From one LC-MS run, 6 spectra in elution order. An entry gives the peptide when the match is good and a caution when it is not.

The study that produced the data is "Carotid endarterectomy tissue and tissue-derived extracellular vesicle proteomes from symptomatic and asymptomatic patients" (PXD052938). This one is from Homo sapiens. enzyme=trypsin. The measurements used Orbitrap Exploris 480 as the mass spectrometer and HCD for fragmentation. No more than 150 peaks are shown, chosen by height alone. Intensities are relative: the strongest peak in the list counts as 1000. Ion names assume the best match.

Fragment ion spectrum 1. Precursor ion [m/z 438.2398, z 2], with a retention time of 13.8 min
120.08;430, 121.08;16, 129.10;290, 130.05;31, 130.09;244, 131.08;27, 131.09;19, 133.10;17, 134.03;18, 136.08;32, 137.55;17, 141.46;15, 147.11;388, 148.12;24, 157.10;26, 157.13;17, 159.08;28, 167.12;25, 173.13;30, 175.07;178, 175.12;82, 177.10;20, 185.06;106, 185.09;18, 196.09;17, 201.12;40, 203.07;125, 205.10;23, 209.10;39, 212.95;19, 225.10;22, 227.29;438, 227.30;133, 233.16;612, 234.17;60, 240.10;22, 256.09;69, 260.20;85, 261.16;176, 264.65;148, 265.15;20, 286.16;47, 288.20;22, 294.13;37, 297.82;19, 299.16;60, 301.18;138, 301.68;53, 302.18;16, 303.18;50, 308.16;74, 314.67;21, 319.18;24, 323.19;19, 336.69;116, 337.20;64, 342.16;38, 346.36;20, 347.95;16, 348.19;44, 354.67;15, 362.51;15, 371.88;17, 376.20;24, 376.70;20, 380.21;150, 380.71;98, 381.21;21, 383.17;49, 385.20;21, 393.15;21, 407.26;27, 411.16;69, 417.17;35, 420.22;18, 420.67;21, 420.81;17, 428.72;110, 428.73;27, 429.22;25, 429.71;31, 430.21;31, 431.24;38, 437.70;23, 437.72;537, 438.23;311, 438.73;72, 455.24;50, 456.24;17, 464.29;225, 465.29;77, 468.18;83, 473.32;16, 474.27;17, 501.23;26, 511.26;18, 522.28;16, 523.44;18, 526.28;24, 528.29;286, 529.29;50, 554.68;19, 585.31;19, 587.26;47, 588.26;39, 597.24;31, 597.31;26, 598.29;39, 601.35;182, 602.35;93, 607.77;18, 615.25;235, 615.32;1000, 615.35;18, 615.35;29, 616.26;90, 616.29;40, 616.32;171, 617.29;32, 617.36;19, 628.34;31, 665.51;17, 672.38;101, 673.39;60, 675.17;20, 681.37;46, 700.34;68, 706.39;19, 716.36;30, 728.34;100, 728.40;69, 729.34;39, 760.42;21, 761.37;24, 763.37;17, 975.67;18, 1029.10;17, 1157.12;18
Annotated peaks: y1 +R 175.12 | y2 +Q 303.18 | y3 +Q 431.24 | y4 +P 528.29 | y4++ 264.65 | y5 +S 615.32 | y5++ 308.16 | y6 +I 728.40 | b2 +FI 261.16 | b3 +S 348.19 | y4-NH3 511.26 | y5-H2O 597.31 | y5-NH3 598.29 | y5-H2O++ 299.16 | a2 233.16 | immonium F 120.08 | immonium F iso1 121.08 | a2 iso1 234.17 | y4++ iso1 265.15 | y4 iso1 529.29
Shortlist:
  FISPQQR (confidence 99%)

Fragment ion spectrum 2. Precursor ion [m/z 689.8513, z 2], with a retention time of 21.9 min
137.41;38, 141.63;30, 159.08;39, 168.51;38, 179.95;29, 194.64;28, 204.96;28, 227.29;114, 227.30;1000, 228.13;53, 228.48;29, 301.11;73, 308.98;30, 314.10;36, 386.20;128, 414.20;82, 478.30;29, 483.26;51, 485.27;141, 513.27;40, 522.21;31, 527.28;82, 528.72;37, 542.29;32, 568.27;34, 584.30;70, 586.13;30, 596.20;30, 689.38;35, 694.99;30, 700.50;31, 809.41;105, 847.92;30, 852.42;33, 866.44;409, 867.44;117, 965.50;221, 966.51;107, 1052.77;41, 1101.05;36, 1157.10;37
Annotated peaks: y5 527.28 | y6 +G 584.30 | y8 +PQ 809.41 | y9 +G 866.44 | y10 +V 965.50 | y10++ 483.26 | b4 301.11 | b5 +I 414.20 | b6 +V 513.27 | b10 852.42 | a2 159.08 | a5 386.20 | a6 485.27 | int GGI 228.13 | y9 iso1 867.44 | y10 iso1 966.51
Shortlist:
  GEGGIVGPQGP(+15.99)P(+15.99)GPK (confidence 25%)
  GEGGIVGPQGPP(+15.99)GP(+15.99)K (confidence 10%)
The peaks do not settle the modification site.

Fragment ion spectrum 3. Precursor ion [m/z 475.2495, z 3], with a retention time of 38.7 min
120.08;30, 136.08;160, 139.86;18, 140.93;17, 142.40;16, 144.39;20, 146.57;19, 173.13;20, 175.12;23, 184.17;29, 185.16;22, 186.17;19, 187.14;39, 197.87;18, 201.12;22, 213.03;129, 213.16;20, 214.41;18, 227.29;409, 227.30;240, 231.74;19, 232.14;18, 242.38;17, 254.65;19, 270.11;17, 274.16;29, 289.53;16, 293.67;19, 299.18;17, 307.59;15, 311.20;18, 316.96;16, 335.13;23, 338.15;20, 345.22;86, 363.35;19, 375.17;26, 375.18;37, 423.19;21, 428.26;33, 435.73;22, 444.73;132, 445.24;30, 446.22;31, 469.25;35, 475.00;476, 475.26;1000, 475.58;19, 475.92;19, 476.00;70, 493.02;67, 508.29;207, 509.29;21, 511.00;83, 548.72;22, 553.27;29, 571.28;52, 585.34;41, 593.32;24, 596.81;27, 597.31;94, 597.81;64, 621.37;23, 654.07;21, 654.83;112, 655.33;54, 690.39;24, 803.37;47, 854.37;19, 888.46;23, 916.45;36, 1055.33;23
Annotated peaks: y1 +R 175.12 | y2 +G 232.14 | y3 +I 345.22 | y4 +Y 508.29 | y4++ 254.65 | y5 +L 621.37 | y6 +S(-18.01) 690.39 | b5 571.28 | b7 +YS(-18.01) 803.37 | b8 +L 916.45 | b5-H2O 553.27 | a8 888.46 | p-H2O+++ 469.25 | immonium Y 136.08 | y4 iso1 509.29
Shortlist:
  ERVGEYS(-18.01)LYIGR (confidence 90%)

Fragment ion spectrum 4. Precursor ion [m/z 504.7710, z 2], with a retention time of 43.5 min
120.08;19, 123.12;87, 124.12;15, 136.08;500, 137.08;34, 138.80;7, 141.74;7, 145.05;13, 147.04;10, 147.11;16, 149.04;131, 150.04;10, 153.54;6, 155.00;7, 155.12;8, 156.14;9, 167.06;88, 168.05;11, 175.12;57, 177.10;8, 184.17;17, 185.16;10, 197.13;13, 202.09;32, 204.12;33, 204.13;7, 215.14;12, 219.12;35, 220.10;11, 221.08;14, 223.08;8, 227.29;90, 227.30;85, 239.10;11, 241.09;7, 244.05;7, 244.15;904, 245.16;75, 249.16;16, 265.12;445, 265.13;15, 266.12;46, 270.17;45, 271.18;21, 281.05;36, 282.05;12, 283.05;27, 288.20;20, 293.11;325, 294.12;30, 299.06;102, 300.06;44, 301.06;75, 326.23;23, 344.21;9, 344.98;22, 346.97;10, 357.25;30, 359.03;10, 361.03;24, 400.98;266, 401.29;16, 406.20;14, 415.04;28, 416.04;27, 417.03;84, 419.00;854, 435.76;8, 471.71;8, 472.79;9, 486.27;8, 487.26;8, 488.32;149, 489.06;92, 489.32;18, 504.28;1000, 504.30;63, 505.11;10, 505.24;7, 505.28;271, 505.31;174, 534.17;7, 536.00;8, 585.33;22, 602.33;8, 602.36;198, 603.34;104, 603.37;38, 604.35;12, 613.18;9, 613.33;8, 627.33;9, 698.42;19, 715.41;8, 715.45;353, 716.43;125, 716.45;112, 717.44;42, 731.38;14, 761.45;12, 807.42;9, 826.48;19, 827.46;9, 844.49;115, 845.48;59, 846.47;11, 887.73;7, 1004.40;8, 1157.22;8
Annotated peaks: y1 +R 175.12 | y2 +I 288.20 | y3 +L 401.29 | y4 +S 488.32 | y5 +N(+0.98) 603.34 | y6 +I 716.43 | y7 +E 845.48 | b2 +YE 293.11 | b3 +I 406.20 | y5-H2O 585.33 | y6-H2O 698.42 | y7-H2O 827.46 | a2 265.12 | immonium Y 136.08 | immonium Y iso1 137.08 | a2 iso1 266.12 | b2 iso1 294.12 | y4 iso1 489.32 | y5 iso1 604.35 | y6 iso1 717.44
Shortlist:
  YEIN(+0.98)SLIR (confidence 70%)
  YEINSLIR isolated at M+1 (confidence 25%)
Either deamidation, or the instrument picked a heavier isotope.

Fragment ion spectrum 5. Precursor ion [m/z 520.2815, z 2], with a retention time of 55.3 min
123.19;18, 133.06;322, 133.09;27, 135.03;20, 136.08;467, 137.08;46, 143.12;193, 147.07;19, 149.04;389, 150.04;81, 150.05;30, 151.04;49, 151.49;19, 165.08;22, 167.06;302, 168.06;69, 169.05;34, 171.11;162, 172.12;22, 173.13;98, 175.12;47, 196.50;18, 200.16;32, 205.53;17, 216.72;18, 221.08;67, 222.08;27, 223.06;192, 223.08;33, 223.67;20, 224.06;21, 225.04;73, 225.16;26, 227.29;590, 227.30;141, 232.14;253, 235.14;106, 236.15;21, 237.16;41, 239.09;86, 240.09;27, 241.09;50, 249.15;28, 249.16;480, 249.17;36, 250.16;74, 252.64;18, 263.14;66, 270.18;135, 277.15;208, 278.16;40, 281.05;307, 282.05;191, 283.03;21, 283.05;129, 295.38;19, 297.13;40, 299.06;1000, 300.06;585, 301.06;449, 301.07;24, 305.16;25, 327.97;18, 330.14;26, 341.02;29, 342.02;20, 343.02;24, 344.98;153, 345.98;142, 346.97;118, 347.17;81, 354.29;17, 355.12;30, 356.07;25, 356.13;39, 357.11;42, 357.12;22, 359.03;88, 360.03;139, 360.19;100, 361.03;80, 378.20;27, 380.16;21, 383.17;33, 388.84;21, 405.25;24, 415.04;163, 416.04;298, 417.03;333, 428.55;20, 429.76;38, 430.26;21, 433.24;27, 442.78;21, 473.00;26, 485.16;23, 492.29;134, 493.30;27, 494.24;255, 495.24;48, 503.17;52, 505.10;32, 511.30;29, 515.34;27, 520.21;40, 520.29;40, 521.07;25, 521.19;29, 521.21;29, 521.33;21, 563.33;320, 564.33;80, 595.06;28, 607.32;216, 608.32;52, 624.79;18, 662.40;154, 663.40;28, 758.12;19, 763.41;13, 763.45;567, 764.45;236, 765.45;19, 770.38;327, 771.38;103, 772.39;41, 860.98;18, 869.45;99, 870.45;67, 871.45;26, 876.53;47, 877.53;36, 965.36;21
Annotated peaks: y1 +R 175.12 | y2 +G 232.14 | y3 +N(+0.98) 347.17 | y4 +F 494.24 | y5 +I 607.32 | y6 +Y 770.38 | y7 +V 869.45 | b2 +GI 171.11 | b3 +V 270.18 | b4 +Y 433.24 | y3-NH3 330.14 | a2 143.12 | a4 405.25 | immonium Y 136.08 | immonium Y iso1 137.08 | b2 iso1 172.12 | y4 iso1 495.24 | y5 iso1 608.32 | y6 iso1 771.38 | y6 iso2 772.39 | y7 iso1 870.45 | y7 iso2 871.45
Shortlist:
  GIVYIFN(+0.98)GR (confidence 99%)

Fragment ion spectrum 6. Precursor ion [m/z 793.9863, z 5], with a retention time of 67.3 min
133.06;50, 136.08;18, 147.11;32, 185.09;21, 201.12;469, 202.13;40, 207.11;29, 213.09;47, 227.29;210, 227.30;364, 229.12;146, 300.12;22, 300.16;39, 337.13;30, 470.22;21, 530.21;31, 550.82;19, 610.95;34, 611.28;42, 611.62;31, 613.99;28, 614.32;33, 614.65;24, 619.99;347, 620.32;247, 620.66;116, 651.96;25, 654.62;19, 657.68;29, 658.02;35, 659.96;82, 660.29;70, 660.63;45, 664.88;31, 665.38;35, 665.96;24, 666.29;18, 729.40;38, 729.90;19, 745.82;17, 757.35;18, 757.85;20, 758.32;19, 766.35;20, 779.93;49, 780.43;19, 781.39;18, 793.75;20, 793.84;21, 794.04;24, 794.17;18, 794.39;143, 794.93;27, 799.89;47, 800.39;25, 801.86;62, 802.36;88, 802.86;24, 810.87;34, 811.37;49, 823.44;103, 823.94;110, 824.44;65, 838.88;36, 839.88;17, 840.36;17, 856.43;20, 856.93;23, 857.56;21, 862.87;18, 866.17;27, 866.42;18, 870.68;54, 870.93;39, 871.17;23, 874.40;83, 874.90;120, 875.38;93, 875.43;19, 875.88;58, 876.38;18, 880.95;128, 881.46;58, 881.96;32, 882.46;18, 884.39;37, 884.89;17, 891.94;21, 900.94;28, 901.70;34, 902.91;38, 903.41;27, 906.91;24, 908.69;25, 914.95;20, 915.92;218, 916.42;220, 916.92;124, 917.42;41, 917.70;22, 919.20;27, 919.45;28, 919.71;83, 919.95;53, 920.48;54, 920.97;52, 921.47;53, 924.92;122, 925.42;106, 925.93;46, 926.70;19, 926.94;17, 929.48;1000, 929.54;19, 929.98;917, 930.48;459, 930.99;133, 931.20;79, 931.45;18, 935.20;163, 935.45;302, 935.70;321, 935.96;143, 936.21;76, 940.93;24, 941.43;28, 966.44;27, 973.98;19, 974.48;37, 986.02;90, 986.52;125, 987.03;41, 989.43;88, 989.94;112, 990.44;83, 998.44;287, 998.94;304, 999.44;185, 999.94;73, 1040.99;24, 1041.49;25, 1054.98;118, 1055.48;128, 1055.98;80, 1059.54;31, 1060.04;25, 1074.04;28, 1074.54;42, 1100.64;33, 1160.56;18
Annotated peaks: y1 +K 147.11 | y7 857.56 | y9 +QD 1100.64 | y9++ 550.82 | y11++ +ID 664.88 | y12++ +E 729.40 | y13++ +T 779.93 | y14++ +S 823.44 | y15++ +D 880.95 | y16++ +P 929.48 | y16+++ 619.99 | y17++ +L 986.02 | y17+++ 657.68 | y18++ +M(+15.99) 1059.54 | b2 +DI 229.12 | b3 +A 300.16 | b13++ 757.35 | b14++ +Y 838.88 | b15++ +A 874.40 | b16++ +T 924.92 | b17++ +M(+15.99) 998.44 | b17+++ 665.96 | b18++ +L 1054.98 | y16-H2O++ 920.48 | b5-H2O 470.22 | b16-H2O++ 915.92 | b17-H2O++ 989.43 | a2 201.12 | int PD-CO 185.09 | int PD 213.09 | int PDS 300.12 | int PDSTE 530.21 | immonium Y 136.08 | a2 iso1 202.13 | y16+++ iso1 620.32 | y16+++ iso2 620.66 | y17+++ iso1 658.02 | y11++ iso1 665.38 | b17+++ iso1 666.29 | y12++ iso1 729.90 | b13++ iso1 757.85 | y13++ iso1 780.43 | y14++ iso1 823.94 | y14++ iso2 824.44 | b15++ iso1 874.90 | y15++ iso1 881.46 | y15++ iso2 881.96 | y15++ iso3 882.46 | b16-H2O++ iso1 916.42 | b16-H2O++ iso2 916.92 | b16-H2O++ iso3 917.42 | y16-H2O++ iso1 920.97 | y16-H2O++ iso2 921.47 | b16++ iso1 925.42 | b16++ iso2 925.93 | y16++ iso1 929.98 | y16++ iso2 930.48 | y16++ iso3 930.99 | y17++ iso1 986.52 | y17++ iso2 987.03 | b17-H2O++ iso1 989.94 | b17-H2O++ iso2 990.44 | b17++ iso1 998.94 | b17++ iso2 999.44 | b17++ iso3 999.94 | b18++ iso1 1055.48 | b18++ iso2 1055.98 | y18++ iso1 1060.04
Shortlist:
  DIASTPHELYRN(+0.98)DYATM(+15.99)LPDSTEIDQDTINRIIK (confidence 80%)